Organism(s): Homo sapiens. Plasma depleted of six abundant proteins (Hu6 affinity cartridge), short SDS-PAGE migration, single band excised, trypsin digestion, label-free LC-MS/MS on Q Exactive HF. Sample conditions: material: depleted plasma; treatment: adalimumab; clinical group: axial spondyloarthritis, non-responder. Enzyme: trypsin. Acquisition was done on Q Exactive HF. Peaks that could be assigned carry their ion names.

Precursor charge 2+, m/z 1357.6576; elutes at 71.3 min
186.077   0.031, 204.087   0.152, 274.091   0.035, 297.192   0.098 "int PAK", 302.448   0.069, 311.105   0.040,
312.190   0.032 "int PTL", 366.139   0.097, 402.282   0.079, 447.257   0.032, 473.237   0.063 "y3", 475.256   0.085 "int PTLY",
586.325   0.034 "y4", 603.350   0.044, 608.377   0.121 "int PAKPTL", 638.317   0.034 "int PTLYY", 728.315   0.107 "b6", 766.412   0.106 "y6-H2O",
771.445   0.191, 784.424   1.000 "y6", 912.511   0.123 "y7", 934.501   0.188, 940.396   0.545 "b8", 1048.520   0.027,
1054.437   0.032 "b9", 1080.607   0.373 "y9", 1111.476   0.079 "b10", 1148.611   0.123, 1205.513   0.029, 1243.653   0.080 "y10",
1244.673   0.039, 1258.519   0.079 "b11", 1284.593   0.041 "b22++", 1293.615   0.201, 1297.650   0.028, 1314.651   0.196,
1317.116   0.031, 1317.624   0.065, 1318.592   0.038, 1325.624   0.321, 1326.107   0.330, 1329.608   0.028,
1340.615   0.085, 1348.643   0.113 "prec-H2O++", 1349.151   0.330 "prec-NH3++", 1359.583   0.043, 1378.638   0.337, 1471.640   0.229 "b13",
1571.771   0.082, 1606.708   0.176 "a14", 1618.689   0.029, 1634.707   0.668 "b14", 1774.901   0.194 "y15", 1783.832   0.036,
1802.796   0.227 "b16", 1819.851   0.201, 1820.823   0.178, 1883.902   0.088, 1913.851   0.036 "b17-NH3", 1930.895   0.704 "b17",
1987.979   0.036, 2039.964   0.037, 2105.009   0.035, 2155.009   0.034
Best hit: C[Pyro-carbamidomethyl]PFPSRPDNGFVNYPAKPTLYYK 0.65
Measured neutral mass: 2713.301 Da